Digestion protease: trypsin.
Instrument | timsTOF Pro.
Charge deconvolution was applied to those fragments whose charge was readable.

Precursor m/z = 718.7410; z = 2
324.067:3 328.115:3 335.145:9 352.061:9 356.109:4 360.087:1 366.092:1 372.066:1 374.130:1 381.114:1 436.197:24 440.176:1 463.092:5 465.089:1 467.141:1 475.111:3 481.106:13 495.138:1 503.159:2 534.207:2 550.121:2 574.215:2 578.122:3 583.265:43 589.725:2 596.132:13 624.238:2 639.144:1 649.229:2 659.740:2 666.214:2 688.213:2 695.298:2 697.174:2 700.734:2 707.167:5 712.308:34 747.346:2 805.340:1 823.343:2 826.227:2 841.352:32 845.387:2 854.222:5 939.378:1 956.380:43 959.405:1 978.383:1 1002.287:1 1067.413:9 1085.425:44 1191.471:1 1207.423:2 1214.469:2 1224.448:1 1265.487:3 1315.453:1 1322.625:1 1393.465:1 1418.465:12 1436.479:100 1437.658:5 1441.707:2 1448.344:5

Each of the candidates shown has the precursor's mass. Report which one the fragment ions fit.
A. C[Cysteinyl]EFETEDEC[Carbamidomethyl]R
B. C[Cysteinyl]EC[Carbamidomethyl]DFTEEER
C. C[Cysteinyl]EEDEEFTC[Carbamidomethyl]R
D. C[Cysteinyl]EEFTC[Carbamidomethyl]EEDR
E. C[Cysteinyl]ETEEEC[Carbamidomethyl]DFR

Chosen: C (C[Cysteinyl]EEDEEFTC[Carbamidomethyl]R).

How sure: 90%
Peak labels: [(324.067, "a(2)"), (335.145, "y(2)"), (352.061, "b(2)"), (436.197, "y(3)"), (463.092, "b(3)-H2O"), (481.106, "b(3)"), (503.159, "EEDE internal"), (534.207, "y(8)-H2O 2+"), (578.122, "b(4)-H2O"), (583.265, "y(4)"), (596.132, "b(4)"), (707.167, "b(5)-H2O"), (712.308, "y(5)"), (823.343, "y(6)-H2O"), (826.227, "a(6)"), (841.352, "y(6)"), (854.222, "b(6)"), (956.380, "y(7)"), (1067.413, "y(8)-H2O"), (1085.425, "y(8)"), (1214.469, "y(9)"), (1436.479, "precursor")]